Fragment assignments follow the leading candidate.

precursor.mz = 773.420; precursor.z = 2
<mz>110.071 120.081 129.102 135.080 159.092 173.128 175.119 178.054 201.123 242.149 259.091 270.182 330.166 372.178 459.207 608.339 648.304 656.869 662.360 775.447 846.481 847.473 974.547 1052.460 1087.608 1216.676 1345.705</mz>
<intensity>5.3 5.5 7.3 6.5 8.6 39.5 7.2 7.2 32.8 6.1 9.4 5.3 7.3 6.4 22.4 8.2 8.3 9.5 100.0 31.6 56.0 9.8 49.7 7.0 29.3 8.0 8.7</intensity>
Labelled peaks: 120.08 = immonium F | 173.13 = a2 | 175.12 = y1 | 201.12 = b2 | 242.15 = int LQ | 259.09 = int EE | 330.17 = b3 | 372.18 = int EEL | 459.21 = b4 | 662.36 = y6 | 775.45 = y7 | 846.48 = y8 | 974.55 = y9 | 1216.68 = y11 | 1345.71 = y12
Sequences that fit:
* TVEELQALPVFSGR [99%]
Elemental formula: C69H112N18O22 | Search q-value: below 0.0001 | From protein: Ribonuclease D (RAM_13420, A0A9R0U7Z0) | Species: Amycolatopsis mediterranei | Residues whose order the peaks leave open: T1-V2, P9-G13

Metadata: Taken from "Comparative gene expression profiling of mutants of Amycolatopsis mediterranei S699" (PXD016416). Sample species: Amycolatopsis mediterranei S699. Conditions of this sample: material: cells. Proteolysis was carried out with trypsin. The instrument in this experiment was Q Exactive.